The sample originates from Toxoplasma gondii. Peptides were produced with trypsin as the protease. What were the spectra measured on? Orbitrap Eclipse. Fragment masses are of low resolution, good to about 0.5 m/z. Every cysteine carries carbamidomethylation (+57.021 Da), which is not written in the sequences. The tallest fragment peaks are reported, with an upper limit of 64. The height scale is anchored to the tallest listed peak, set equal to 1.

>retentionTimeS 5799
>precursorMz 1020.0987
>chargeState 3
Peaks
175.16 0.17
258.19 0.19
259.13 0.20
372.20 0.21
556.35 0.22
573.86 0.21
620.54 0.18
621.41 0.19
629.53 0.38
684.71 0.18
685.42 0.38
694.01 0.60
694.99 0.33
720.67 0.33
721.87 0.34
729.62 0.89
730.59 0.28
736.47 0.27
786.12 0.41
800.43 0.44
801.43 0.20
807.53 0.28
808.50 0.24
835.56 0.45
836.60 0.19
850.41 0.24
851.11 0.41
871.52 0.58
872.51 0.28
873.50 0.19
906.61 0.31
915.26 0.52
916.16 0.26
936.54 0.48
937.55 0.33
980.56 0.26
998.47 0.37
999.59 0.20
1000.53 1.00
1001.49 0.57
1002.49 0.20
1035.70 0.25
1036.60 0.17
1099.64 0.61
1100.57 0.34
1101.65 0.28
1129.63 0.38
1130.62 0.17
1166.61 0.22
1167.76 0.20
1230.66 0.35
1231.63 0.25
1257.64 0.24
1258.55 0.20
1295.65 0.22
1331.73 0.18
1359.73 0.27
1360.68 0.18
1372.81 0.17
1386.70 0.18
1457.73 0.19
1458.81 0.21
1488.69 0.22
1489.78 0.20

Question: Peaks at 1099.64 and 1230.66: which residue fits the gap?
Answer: Gap: 131.02 | Match: methionine (M) | Residue mass: 131.04

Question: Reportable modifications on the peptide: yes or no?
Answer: Yes. Present: oxidation on M24.

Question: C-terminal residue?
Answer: Arginine (R).

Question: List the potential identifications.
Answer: EGGRPAADEDMQEALEEMVEADEM[Oxidation]YAR
Estimated confidence: 0.99
Runners-up: n/a

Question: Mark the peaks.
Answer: y1 = 175.16, y4 = 556.35, b7-H2O = 621.41, b12++ = 629.53, y5 = 685.42, b13++ = 694.01, b14++ = 729.62, b8-H2O = 736.47, b15++ = 786.12, y6 = 800.43, b16++ = 850.41, y7 = 871.52, y7 iso1 = 872.51, b17++ = 915.26, b18++ or b10-H2O = 980.56, b10 = 998.47, b10 iso1 = 999.59, y8 = 1000.53, y8 iso1 = 1001.49, y9 = 1099.64, y9 iso1 = 1100.57, b11 = 1129.63, b11 iso1 = 1130.62, y10 = 1230.66, y10 iso1 = 1231.63, b12 = 1257.64, b12 iso1 = 1258.55, y11 = 1359.73, y11 iso1 = 1360.68, b13 = 1386.70, b14 = 1457.73, b14 iso1 = 1458.81, y12 = 1488.69, y12 iso1 = 1489.78

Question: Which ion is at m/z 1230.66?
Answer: m/z 1230.66 is y10: the last 10 residues (MVEADEMYAR), charge 1+.

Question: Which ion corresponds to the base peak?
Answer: What appears at m/z 1000.53 is y8, namely the last 8 residues (EADEMYAR), charge 1+.